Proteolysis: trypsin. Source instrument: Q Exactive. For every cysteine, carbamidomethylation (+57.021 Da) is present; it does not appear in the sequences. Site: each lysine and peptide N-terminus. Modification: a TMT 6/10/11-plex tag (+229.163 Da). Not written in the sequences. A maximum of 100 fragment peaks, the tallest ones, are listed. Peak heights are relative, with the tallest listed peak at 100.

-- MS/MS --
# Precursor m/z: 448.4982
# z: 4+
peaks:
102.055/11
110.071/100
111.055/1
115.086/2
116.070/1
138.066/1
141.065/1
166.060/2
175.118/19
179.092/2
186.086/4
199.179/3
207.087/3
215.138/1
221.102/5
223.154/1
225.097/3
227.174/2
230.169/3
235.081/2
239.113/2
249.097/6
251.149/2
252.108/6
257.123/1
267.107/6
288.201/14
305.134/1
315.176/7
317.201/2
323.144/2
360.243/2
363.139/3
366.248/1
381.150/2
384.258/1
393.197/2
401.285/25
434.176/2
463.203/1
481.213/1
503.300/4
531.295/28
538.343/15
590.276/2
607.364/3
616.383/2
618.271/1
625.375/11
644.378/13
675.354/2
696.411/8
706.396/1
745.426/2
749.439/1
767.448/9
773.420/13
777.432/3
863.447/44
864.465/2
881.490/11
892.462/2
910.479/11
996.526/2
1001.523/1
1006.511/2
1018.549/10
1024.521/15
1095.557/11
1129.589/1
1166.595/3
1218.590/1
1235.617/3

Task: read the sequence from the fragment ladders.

The precursor ion (m/z 448.4982, charge 4+) has a neutral mass of 1789.964 Da.

We read the y series from the C-terminus, starting from water plus a proton (19.018):
y1 175.118: +156.100 = R
y2 288.201: +113.083 = L/I
y3 401.285: +113.084 = L/I
y4 538.343: +137.058 = H
y5 625.375: +87.032 = S
y6 696.411: +71.036 = A
y7 767.448: +71.037 = A
y8 881.490: +114.042 = N
y9 1018.549: +137.059 = H
Remaining mass between the last y ion and MH+: 772.42 = an unassigned stretch

For the b series, read from the N-terminus and start from a proton (1.007):
b1 317.201: +316.194 = S with the terminal +229.16
b3 531.295: +214.094 = possibly D + V
b4 644.378: +113.083 = L/I
b5 773.420: +129.042 = E
b6 910.479: +137.059 = H
b7 1024.521: +114.042 = N
b8 1095.557: +71.036 = A
b9 1166.595: +71.038 = A

Combined: S[214.094]LEHNAASHLLR. These steps give only the mass of each gap. I and L are not distinguished.

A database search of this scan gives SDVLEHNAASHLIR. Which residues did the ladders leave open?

DV weighs 214.095, for the gap of 214.094.
Total: 1789.964 Da calculated, 1789.964 Da from the precursor.

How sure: 99%
Interpreted peaks:
- immonium H, 110.071
- b3, 531.295
- y3, 401.285
- y1, 175.118
- b7, 1024.521
- y4, 538.343
- y2, 288.201
- b5, 773.420
- b4, 644.378
- immonium E, 102.055
- y5, 625.375
- y8, 881.490
- b6, 910.479
- b8, 1095.557
- y9, 1018.549
- y7, 767.448
- y6, 696.411
- int HN, 252.108
- int EH-18, 249.097
- int EH, 267.107
- int NA, 186.086
- a3, 503.300
- int LI-28, 199.179
- b9, 1166.595
- int SH-18, 207.087
- b10-18, 1235.617
- y5-18, 607.364
- whole tag, 230.169
- int EHN-18, 363.139
- int SH, 225.097
- b1, 317.201
- b6-18, 892.462
- a5, 745.426
- a4, 616.383
- int HL, 251.149
- b7-18, 1006.511
- int EHN, 381.150
- int HNA, 323.144
- int LI, 227.174
- int EH-28, 239.113
- y8-17, 864.465
- a7, 996.526
- int HL-28, 223.154
- y3-17, 384.258
- int NAA, 257.123
- y9-17, 1001.523
- y10-18, 1129.589
- y7-18, 749.439